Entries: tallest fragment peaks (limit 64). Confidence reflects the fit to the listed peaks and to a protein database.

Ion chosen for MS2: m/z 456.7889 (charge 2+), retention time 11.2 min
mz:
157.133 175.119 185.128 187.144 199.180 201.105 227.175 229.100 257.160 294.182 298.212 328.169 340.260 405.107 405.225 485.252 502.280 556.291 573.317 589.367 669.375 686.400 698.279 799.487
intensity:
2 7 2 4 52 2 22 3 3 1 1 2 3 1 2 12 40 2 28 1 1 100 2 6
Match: LILAPMVR, 99%
Mods: none; Elemental formula: C42H77N11O9S; Precursor error: +0.7 ppm; Explained intensity: 97%; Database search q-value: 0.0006; Measured neutral mass: 911.563 Da
Ion assignments: 157.133 = internal LA-CO, 175.119 = y1, 185.128 = internal LA, 199.180 = a2, 201.105 = internal PM-CO, 227.175 = b2, 229.100 = internal PM, 257.160 = y2-NH3, 298.212 = internal ILA, 328.169 = internal PMV, 340.260 = b3, 405.225 = y3, 485.252 = y4-NH3, 502.280 = y4, 556.291 = y5-NH3, 573.317 = y5, 669.375 = y6-NH3, 686.400 = y6, 799.487 = y7

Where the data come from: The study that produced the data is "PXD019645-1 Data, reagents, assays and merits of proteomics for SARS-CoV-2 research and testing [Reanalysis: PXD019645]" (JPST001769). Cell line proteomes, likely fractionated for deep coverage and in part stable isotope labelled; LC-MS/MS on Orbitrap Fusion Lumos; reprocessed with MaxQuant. The digesting enzyme was trypsin. Instrument = Orbitrap Fusion Lumos.